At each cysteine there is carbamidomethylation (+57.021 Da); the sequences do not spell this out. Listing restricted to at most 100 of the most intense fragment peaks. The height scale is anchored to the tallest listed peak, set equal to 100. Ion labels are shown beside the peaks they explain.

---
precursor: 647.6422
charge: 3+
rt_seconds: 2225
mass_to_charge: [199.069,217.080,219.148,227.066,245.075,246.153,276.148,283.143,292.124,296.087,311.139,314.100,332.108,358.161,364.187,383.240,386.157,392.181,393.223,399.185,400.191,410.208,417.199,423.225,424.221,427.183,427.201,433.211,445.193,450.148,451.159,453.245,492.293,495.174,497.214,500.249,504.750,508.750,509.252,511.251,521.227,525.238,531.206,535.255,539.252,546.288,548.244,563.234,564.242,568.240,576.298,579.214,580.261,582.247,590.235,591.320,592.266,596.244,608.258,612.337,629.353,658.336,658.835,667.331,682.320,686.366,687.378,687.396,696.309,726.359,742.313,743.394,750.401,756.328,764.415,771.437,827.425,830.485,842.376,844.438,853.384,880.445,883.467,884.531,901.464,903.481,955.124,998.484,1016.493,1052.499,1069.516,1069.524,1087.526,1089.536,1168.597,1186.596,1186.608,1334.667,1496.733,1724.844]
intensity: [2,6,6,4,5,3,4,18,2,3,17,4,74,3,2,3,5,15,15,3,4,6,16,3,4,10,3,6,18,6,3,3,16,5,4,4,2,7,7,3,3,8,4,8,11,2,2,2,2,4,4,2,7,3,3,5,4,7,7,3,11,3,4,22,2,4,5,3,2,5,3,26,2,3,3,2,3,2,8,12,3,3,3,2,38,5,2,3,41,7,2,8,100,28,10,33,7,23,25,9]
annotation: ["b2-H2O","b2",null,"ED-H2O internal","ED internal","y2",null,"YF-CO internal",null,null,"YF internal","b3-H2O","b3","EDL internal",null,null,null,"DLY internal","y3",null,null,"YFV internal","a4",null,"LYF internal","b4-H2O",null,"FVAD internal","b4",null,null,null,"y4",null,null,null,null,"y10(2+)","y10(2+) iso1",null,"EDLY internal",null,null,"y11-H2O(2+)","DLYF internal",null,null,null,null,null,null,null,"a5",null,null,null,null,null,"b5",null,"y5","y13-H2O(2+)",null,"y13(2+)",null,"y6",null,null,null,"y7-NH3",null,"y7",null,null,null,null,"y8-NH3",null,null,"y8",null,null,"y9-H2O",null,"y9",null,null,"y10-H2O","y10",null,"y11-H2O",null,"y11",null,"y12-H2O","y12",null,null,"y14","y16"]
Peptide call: SEDLYFVADGTGGHVFAR, high, 99%
Modified residues: none
Formula: C87H125N23O28
Explained intensity: 72%
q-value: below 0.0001
Protein match: Endolytic murein transglycosylase (mltG, A0A0H3C7B6)
Position in protein: 314-331

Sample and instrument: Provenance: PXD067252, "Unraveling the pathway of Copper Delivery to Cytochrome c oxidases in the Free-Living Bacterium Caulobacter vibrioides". In terms of species, the sample is from Caulobacter vibrioides NA1000. The sample: strain: NA1000; material: whole cells. Enzyme used for proteolysis: trypsin. Note that the instrument was timsTOF Pro.